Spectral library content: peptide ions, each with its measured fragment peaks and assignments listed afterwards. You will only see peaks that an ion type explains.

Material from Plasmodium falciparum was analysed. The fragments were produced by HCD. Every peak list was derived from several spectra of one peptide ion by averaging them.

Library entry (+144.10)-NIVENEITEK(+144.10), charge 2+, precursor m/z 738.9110
mz=102.055 int=6 imm E
mz=145.109 int=56 cleaved tag
mz=197.130 int=3 internal IT-H2O
mz=215.140 int=4 internal IT
mz=216.099 int=4 internal EN-CO
mz=226.083 int=6 internal EN-H2O
mz=231.158 int=10 a1
mz=244.094 int=9 internal EN
mz=259.153 int=80 b1
mz=291.216 int=100 y1
mz=344.243 int=20 a2
mz=357.179 int=3 internal NEI
mz=372.238 int=62 b2
mz=373.138 int=4 internal ENE
mz=402.249 int=12 y2-H2O
mz=420.260 int=25 y2
mz=443.311 int=9 a3
mz=454.281 int=11 b3-NH3
mz=471.307 int=31 b3
mz=472.207 int=3 internal VENE
mz=503.297 int=3 y3-H2O
mz=521.308 int=49 y3
mz=600.351 int=17 b4
mz=634.393 int=20 y4
mz=714.394 int=8 b5
mz=729.912 int=3 precursor-H2O^2
mz=730.409 int=9 precursor-NH3^2
mz=745.429 int=5 y5-H2O
mz=763.438 int=9 y5
mz=843.437 int=16 b6
mz=860.458 int=3 y6-NH3
mz=877.479 int=19 y6
mz=956.524 int=5 b7
mz=988.510 int=6 y7-H2O
mz=1006.523 int=22 y7
mz=1105.593 int=17 y8
mz=1218.680 int=6 y9
How sure: 0.99

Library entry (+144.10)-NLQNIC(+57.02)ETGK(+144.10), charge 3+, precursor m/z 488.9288
mz=101.072 int=5 imm Q
mz=102.056 int=12 imm E
mz=133.044 int=42 imm C(cam)
mz=145.109 int=43 cleaved tag
mz=200.141 int=10 internal NI-CO
mz=225.148 int=4 y3^2
mz=228.136 int=4 internal NI
mz=231.158 int=3 a1
mz=259.154 int=38 b1
mz=262.088 int=10 internal C(+57.02)E-CO
mz=274.125 int=3 internal IC(+57.02)
mz=290.083 int=11 internal C(+57.02)E
mz=291.217 int=88 y1
mz=331.214 int=5 y2-NH3
mz=344.245 int=8 a2
mz=348.239 int=100 y2
mz=360.681 int=5 y5-H2O^2
mz=372.240 int=38 b2
mz=391.132 int=3 internal C(+57.02)ET
mz=431.277 int=5 y3-H2O
mz=449.288 int=67 y3
mz=472.301 int=11 a3
mz=560.321 int=19 y4-H2O
mz=578.331 int=24 y4
mz=586.348 int=7 a4
mz=597.317 int=6 b4-NH3
mz=614.343 int=85 b4
mz=699.434 int=3 a5
mz=720.353 int=4 y5-H2O
mz=721.338 int=3 y5-NH3
mz=727.429 int=14 b5
mz=738.364 int=24 y5
How sure: 0.99

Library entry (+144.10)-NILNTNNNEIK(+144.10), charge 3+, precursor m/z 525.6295
mz=102.055 int=6 imm E
mz=145.109 int=11 cleaved tag
mz=198.089 int=4 internal NT-H2O
mz=200.141 int=6 internal LN-CO
mz=216.099 int=6 internal NT
mz=226.083 int=2 internal NE-H2O
mz=228.136 int=4 internal LN
mz=229.094 int=6 internal NN
mz=231.158 int=2 a1
mz=244.094 int=3 internal NE
mz=259.154 int=26 b1
mz=274.190 int=2 y1-NH3
mz=291.216 int=100 y1
mz=344.243 int=8 a2
mz=358.137 int=2 internal NNE
mz=372.238 int=41 b2
mz=386.290 int=2 y2-H2O
mz=404.301 int=47 y2
mz=457.328 int=6 a3
mz=485.323 int=30 b3
mz=515.334 int=13 y3-H2O
mz=533.345 int=10 y3
mz=571.372 int=2 a4
mz=599.367 int=23 b4
mz=630.362 int=3 y4-NH3
mz=647.389 int=7 y4
mz=682.406 int=5 b5-H2O
mz=700.416 int=4 b5
mz=744.407 int=4 y5-NH3
mz=761.433 int=3 y5
mz=814.461 int=3 b6
mz=911.479 int=1 b7-NH3
mz=928.505 int=2 b7
How sure: 0.99

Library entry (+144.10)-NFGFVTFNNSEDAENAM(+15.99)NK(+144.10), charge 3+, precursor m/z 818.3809
mz=145.108 int=28 cleaved tag
mz=158.092 int=5 internal NA-CO
mz=159.077 int=6 internal DA-CO
mz=183.113 int=6 internal VT-H2O
mz=184.072 int=16 internal NS-H2O
mz=186.088 int=3 internal NA
mz=187.072 int=5 internal DA
mz=199.072 int=8 internal SE-H2O
mz=201.087 int=5 internal AE
mz=201.098 int=5 internal NN-CO
mz=201.124 int=7 internal VT
mz=202.083 int=13 internal NS
mz=216.098 int=7 internal EN-CO
mz=217.082 int=7 internal SE
mz=221.129 int=12 internal TF-CO
mz=226.083 int=9 internal EN-H2O
mz=227.067 int=5 internal ED-H2O
mz=229.094 int=30 internal NN
mz=244.093 int=8 internal EN
mz=245.077 int=6 internal ED
mz=249.124 int=6 internal TF
mz=259.153 int=23 b1
mz=262.119 int=12 internal FN
mz=291.216 int=76 y1
mz=314.099 int=6 internal SED-H2O
mz=332.110 int=5 internal SED
mz=388.232 int=9 y2-NH3
mz=405.259 int=41 y2
mz=406.221 int=13 b2
mz=463.245 int=35 b3
mz=488.296 int=23 y3-CH4SO
mz=552.295 int=19 y3
mz=559.333 int=19 y4-CH4SO
mz=582.318 int=40 a4
mz=593.291 int=5 b4-NH3
mz=610.313 int=100 b4
mz=623.332 int=16 y4
mz=673.377 int=21 y5-CH4SO
mz=681.385 int=10 a5
mz=709.382 int=60 b5
mz=720.349 int=4 y5-NH3
mz=737.378 int=18 y5
mz=792.420 int=43 b6-H2O
mz=802.420 int=12 y6-CH4SO
mz=810.431 int=25 b6
mz=849.393 int=5 y6-NH3
mz=866.419 int=13 y6
mz=873.456 int=11 y7-CH4SO
mz=937.455 int=8 y7
mz=939.483 int=9 b7-H2O
mz=957.497 int=5 b7
mz=988.483 int=12 y8-CH4SO
mz=1052.482 int=11 y8
mz=1071.540 int=9 b8
mz=1117.525 int=6 y9-CH4SO
How sure: 0.99

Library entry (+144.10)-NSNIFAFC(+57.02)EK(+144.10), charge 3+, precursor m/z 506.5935
mz=133.044 int=15 imm C(cam)
mz=145.109 int=24 cleaved tag
mz=191.119 int=14 internal FA-CO
mz=201.628 int=1 y2-H2O^2
mz=202.083 int=1 internal SN
mz=219.114 int=5 internal FA
mz=231.159 int=2 a1
mz=259.154 int=12 b1
mz=262.087 int=4 internal C(+57.02)E-CO
mz=274.190 int=1 y1-NH3
mz=280.114 int=1 internal FC(+57.02)-CO
mz=281.644 int=4 y3-H2O^2
mz=290.082 int=2 internal C(+57.02)E
mz=290.650 int=7 y3^2
mz=291.217 int=81 y1
mz=308.109 int=3 internal FC(+57.02)
mz=318.192 int=1 a2
mz=328.176 int=1 b2-H2O
mz=346.187 int=7 b2
mz=364.185 int=1 y4^2
mz=402.250 int=22 y2-H2O
mz=420.261 int=37 y2
mz=432.236 int=11 a3
mz=442.220 int=11 b3-H2O
mz=443.204 int=2 b3-NH3
mz=460.231 int=100 b3
mz=545.321 int=28 a4
mz=555.306 int=1 b4-H2O
mz=562.282 int=2 y3-H2O
mz=563.266 int=4 y3-NH3
mz=573.316 int=65 b4
mz=578.289 int=1 y8-NH3^2
mz=580.293 int=34 y3
mz=692.389 int=4 a5
mz=703.360 int=1 b5-NH3
mz=720.385 int=14 b5
mz=727.362 int=13 y4
mz=791.423 int=5 b6
mz=798.399 int=8 y5
How sure: 0.99

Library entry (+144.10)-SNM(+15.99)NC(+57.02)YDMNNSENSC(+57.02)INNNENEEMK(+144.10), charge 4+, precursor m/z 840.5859
mz=136.076 int=100 imm Y
mz=145.108 int=21 cleaved tag
mz=184.072 int=23 internal NS-H2O
mz=199.071 int=11 internal SE-H2O
mz=202.082 int=22 internal NS
mz=216.098 int=13 internal EN-CO
mz=217.082 int=9 internal SE
mz=226.082 int=21 internal EN-H2O
mz=228.135 int=14 internal IN
mz=229.094 int=49 internal NN
mz=244.093 int=27 internal EN
mz=248.069 int=10 internal SC(+57.02)
mz=279.099 int=21 internal YD
mz=291.216 int=96 y1
mz=343.137 int=11 internal NNN
mz=422.257 int=76 y2
mz=493.221 int=17 b3
mz=533.292 int=20 y3-H2O
mz=551.301 int=38 y3
mz=607.266 int=35 b4
mz=662.330 int=17 y4-H2O
mz=680.345 int=20 y4
mz=767.294 int=52 b5
mz=794.388 int=59 y5
mz=923.429 int=23 y6
mz=930.360 int=24 b6
mz=1045.388 int=58 b7
mz=1176.432 int=18 b8
How sure: 0.99